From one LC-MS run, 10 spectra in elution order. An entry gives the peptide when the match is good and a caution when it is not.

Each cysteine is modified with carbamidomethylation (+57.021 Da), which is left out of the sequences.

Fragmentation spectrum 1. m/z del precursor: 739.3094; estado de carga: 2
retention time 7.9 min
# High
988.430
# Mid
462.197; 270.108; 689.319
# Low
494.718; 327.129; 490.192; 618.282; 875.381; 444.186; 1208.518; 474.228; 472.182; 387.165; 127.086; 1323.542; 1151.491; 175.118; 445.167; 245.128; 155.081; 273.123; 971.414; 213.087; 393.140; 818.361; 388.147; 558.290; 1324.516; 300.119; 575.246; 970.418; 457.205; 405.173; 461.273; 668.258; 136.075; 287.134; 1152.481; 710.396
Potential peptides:
  GPDGYP[Oxidation]GEAGSP[Oxidation]GER (moderate)
Peak annotations: {"y1": 175.118, "y4": 474.228, "y6": 618.282, "y7": 689.319, "y8": 818.361, "y9": 875.381, "y10": 988.430, "y10²⁺": 494.718, "y11": 1151.491, "y12": 1208.518, "y13": 1323.542, "b2": 155.081, "b3": 270.108, "b4": 327.129, "b5": 490.192, "y2-NH3": 287.134, "y4-NH3": 457.205, "y10-H2O": 970.418, "b5-H2O": 472.182, "a2": 127.086, "a5": 462.197, "PD internal": 213.087, "P[Oxidation]GE internal": 300.119, "imm Y": 136.075}

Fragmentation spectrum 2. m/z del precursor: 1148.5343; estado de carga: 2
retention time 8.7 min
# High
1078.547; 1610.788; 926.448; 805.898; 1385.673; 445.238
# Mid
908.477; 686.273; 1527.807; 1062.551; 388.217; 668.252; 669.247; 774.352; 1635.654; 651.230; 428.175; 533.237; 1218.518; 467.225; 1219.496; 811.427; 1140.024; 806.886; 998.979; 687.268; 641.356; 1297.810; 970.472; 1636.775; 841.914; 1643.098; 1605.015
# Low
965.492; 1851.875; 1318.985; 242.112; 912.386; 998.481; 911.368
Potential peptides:
  GENGSP[Oxidation]GAPGAP[Oxidation]GHP[Oxidation]GPP[Oxidation]GPVGP[Oxidation]AGK (weak)
Peak annotations: {"y4": 388.217, "y5": 445.238, "y7": 641.356, "y9": 811.427, "y10": 908.477, "y11": 965.492, "y12": 1078.547, "y15": 1385.673, "y18": 1610.788, "y18²⁺": 805.898, "y21": 1851.875, "y21²⁺": 926.448, "y23²⁺": 998.481, "b8": 686.273, "b11": 911.368, "b14": 1218.518, "b8-H2O": 668.252, "b8-NH3": 669.247, "precursor-NH3²⁺": 1140.024, "P[Oxidation]GA internal": 242.112, "P[Oxidation]GAPGA internal": 467.225, "y23²⁺+i": 998.979}

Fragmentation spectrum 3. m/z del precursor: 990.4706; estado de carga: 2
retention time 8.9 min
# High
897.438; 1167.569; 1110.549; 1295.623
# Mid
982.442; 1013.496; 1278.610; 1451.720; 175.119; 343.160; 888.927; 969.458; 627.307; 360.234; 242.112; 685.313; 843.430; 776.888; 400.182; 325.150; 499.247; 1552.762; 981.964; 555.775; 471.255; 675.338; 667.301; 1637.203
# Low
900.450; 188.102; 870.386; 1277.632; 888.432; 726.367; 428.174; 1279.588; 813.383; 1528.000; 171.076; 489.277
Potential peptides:
  GEP[Oxidation]GATGVQGPP[Oxidation]GPAGEEGKR (moderate)
Peak annotations: {"y1": 175.119, "y3": 360.234, "y4": 489.277, "y6": 675.338, "y8": 843.430, "y9": 900.450, "y10": 1013.496, "y11": 1110.549, "y11²⁺": 555.775, "y12": 1167.569, "y13": 1295.623, "y15": 1451.720, "y15²⁺": 726.367, "y16": 1552.762, "y16²⁺": 776.888, "y19²⁺": 897.438, "b5": 428.174, "b8": 685.313, "b10": 870.386, "y13-H2O": 1277.632, "y13-NH3": 1278.610, "y19-H2O²⁺": 888.432, "y19-NH3²⁺": 888.927, "b8-H2O": 667.301, "a5": 400.182, "precursor-NH3²⁺": 981.964, "P[Oxidation]G internal": 171.076, "P[Oxidation]GA internal": 242.112, "GPP[Oxidation]G internal": 325.150, "P[Oxidation]GAT internal": 343.160, "P[Oxidation]GATGV internal": 499.247}

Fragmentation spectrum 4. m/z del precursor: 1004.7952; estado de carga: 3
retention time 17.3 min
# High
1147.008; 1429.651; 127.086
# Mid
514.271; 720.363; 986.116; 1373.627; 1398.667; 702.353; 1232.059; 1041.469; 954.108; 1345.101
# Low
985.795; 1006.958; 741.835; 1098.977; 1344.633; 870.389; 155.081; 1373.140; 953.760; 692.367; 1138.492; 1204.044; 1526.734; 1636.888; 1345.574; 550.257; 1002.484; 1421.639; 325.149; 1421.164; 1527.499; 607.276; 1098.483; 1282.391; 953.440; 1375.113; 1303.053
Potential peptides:
  GPP[Oxidation]GPQGLPGQP[Oxidation]GTAGEP[Oxidation]GRDGNPGSDGQPGR (very weak)
Peak annotations: {"y5": 514.271, "y11": 1041.469, "y15²⁺": 741.835, "y18²⁺": 870.389, "y23²⁺": 1098.483, "y24²⁺": 1147.008, "y26²⁺": 1232.059, "y29²⁺": 1373.140, "y30²⁺": 1429.651, "y30³⁺": 953.440, "b2": 155.081, "b4": 325.149, "b6": 550.257, "b7": 607.276, "b8": 720.363, "b11": 1002.484, "b15": 1344.633, "y12-H2O": 1138.492, "b8-H2O": 702.353, "a2": 127.086, "a8": 692.367, "y23²⁺+i": 1098.977}

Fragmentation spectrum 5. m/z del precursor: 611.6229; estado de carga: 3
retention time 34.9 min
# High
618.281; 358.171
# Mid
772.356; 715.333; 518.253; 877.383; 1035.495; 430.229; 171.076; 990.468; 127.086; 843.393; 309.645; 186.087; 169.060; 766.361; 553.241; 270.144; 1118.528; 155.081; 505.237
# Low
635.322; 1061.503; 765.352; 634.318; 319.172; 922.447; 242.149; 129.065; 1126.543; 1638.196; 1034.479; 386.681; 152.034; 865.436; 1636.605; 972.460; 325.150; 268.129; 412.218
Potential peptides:
  GPP[Oxidation]GPMGPP[Oxidation]GLAGPP[Oxidation]GESGR (moderate)
  GP[Oxidation]PGPMGPP[Oxidation]GLAGPP[Oxidation]GESGR (very weak)
Peak annotations for the first candidate: {"y3": 319.172, "y5": 505.237, "y6": 618.281, "y6²⁺": 309.645, "y7": 715.333, "y7²⁺": 358.171, "y8": 772.356, "y8²⁺": 386.681, "y9": 843.393, "y12": 1126.543, "b2": 155.081, "b3": 268.129, "b4": 325.150, "b6": 553.241, "b10": 877.383, "b11": 990.468, "b12": 1061.503, "b13": 1118.528, "b11-H2O": 972.460, "a2": 127.086, "AG internal": 129.065, "P[Oxidation]G internal": 171.076, "GLA internal": 242.149, "P[Oxidation]GLAG internal": 412.218}

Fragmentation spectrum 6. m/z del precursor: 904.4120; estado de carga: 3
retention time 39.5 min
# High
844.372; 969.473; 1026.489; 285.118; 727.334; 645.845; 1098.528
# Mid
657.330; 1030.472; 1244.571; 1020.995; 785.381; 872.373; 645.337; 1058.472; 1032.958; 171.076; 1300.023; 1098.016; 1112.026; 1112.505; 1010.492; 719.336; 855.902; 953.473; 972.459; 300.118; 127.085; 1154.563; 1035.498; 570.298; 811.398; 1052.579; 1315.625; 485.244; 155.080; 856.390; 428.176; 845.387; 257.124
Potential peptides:
  GFSGLQGPP[Oxidation]GSP[Oxidation]GSP[Oxidation]GEQGPSGASGP[Oxidation]AGPR (very weak)
  GFSGLQGPP[Oxidation]GSP[Oxidation]GSP[Oxidation]GEQGPSGASGPAGP[Oxidation]R (very weak)
Peak annotations for the first candidate: {"y6": 570.298, "y7": 657.330, "y9": 785.381, "y11": 969.473, "y11²⁺": 485.244, "y12": 1026.489, "y13": 1154.563, "y16²⁺": 727.334, "y19²⁺": 855.902, "y23²⁺": 1032.958, "P[Oxidation]GE internal": 300.118, "P[Oxidation]GEQ internal": 428.176}

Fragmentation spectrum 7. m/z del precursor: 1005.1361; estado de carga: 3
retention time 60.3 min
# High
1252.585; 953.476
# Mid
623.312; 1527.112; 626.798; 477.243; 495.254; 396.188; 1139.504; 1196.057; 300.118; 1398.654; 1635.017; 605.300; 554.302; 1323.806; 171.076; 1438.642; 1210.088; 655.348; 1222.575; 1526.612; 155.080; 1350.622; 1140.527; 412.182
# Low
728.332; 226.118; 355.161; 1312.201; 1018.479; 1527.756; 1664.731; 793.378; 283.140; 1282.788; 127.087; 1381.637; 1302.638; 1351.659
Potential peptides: no peptide assigned

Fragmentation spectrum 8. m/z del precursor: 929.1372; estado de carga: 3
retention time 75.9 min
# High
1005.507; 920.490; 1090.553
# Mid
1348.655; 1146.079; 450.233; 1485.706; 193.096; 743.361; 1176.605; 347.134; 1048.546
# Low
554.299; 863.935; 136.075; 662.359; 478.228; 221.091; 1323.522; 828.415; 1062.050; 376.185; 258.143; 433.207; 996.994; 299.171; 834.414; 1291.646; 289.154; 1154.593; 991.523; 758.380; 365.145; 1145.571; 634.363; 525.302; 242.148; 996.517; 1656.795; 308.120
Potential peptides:
  GYSGLQGLP[Oxidation]GLAGLHGDQGAP[Oxidation]GPVGPAGPR (moderate)
Peak annotations: {"y6": 554.299, "y10": 920.490, "y11": 991.523, "y12": 1048.546, "y13": 1176.605, "y14": 1291.646, "y15": 1348.655, "y16": 1485.706, "y16²⁺": 743.361, "y18²⁺": 828.415, "y19²⁺": 863.935, "y22²⁺": 1005.507, "y23²⁺": 1062.050, "y24²⁺": 1090.553, "y25²⁺": 1154.593, "b2": 221.091, "b3": 308.120, "b4": 365.145, "b5": 478.228, "y22-H2O²⁺": 996.517, "y22-NH3²⁺": 996.994, "y25-H2O²⁺": 1145.571, "y25-NH3²⁺": 1146.079, "b4-H2O": 347.134, "b8-H2O": 758.380, "a2": 193.096, "a5": 450.233, "LQ internal": 242.148, "SGL internal": 258.143, "GLQ internal": 299.171, "P[Oxidation]GLAGL internal": 525.302, "imm Y": 136.075}

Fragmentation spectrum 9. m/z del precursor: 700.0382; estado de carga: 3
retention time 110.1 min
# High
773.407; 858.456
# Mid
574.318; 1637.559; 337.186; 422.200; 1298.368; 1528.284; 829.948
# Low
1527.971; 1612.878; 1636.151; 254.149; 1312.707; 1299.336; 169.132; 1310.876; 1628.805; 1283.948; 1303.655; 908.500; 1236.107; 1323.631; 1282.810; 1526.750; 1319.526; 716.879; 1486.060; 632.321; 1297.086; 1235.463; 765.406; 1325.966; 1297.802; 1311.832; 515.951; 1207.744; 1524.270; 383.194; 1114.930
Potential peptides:
  EGPVGLP[Oxidation]GIDGRP[Oxidation]GPIGPAGPR (very weak)
Peak annotations: {"y12²⁺": 574.318, "y15²⁺": 716.879, "y16²⁺": 773.407, "y17²⁺": 829.948, "y18²⁺": 858.456, "b4": 383.194, "b5-H2O": 422.200, "GPV internal": 254.149}

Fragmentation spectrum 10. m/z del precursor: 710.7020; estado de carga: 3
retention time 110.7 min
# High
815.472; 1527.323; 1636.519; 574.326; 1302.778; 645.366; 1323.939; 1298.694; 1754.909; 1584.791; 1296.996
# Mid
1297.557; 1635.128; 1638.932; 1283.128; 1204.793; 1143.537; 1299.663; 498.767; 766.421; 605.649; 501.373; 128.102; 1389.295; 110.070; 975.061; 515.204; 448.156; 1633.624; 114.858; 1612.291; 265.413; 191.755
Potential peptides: unknown

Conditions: The digestion used trypsin. Mass spectrometer used: LTQ Orbitrap Velos.